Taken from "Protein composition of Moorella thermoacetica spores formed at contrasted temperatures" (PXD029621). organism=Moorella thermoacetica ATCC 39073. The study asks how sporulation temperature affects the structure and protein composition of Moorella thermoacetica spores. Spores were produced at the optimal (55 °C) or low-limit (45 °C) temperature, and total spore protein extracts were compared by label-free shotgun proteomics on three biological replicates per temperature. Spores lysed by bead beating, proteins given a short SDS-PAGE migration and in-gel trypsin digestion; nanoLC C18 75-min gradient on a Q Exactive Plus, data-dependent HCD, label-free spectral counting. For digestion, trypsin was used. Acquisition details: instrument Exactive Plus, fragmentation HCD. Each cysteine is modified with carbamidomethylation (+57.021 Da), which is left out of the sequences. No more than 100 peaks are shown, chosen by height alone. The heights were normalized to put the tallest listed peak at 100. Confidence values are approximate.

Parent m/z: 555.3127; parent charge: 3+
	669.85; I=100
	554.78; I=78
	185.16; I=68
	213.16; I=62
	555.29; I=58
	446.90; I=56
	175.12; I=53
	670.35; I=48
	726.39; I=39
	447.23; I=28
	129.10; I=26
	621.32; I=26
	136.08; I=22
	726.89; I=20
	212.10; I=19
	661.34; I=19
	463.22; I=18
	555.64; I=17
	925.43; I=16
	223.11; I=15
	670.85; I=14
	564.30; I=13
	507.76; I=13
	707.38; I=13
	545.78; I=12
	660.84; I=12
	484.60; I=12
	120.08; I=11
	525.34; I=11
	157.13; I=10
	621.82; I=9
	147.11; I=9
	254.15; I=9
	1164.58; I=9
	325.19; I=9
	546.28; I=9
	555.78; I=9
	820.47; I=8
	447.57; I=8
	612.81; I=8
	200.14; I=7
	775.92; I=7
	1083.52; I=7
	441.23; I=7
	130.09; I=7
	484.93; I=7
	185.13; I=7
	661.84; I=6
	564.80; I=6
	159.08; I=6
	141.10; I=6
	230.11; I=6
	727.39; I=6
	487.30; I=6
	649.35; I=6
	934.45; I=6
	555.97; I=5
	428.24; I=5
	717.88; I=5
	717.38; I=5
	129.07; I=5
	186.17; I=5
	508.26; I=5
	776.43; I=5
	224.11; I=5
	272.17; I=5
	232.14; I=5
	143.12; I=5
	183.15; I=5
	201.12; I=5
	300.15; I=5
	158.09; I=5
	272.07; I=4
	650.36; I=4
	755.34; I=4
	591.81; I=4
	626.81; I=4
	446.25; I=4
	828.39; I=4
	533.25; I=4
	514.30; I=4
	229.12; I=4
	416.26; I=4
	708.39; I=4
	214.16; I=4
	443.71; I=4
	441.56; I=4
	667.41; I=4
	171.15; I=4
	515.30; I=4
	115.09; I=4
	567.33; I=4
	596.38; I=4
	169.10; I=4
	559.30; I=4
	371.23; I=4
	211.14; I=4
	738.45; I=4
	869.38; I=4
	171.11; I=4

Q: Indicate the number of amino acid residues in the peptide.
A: Peptide length = 14 residues.

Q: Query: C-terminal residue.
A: That is arginine (R).

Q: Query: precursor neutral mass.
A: 1662.916 Da, i.e. (m/z − 1.00728) × 3.

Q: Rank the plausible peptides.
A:
* LVLPNIKNPNDRDR	99%

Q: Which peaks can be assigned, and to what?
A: y1 at 175.12; y3 at 446.25; y7²⁺ at 443.71; y8²⁺ at 507.76; y9²⁺ at 564.30; y10²⁺ at 621.32; y11²⁺ at 669.85; y11³⁺ at 446.90; y12²⁺ at 726.39; y12³⁺ at 484.60; y13²⁺ at 775.92; b2 at 213.16; y1-NH3 at 158.09; y3-H2O at 428.24; y6-NH3 at 755.34; y7-NH3 at 869.38; y10-NH3²⁺ at 612.81; y11-H2O²⁺ at 660.84; y11-NH3²⁺ at 661.34; y12-H2O²⁺ at 717.38; y12-NH3²⁺ at 717.88; a2 at 185.16; int LP-CO at 183.15; int LP at 211.14; int PN at 212.10; int LPN at 325.19; int PNIKN at 567.33; a2 M+1 at 186.17; b2 M+1 at 214.16; y11³⁺ M+1 at 447.23; y11³⁺ M+2 at 447.57; y12³⁺ M+1 at 484.93; y8²⁺ M+1 at 508.26; y9²⁺ M+1 at 564.80; y10²⁺ M+1 at 621.82; y11-NH3²⁺ M+1 at 661.84; y11²⁺ M+1 at 670.35; y11²⁺ M+2 at 670.85; y12²⁺ M+1 at 726.89; y12²⁺ M+2 at 727.39; y13²⁺ M+1 at 776.43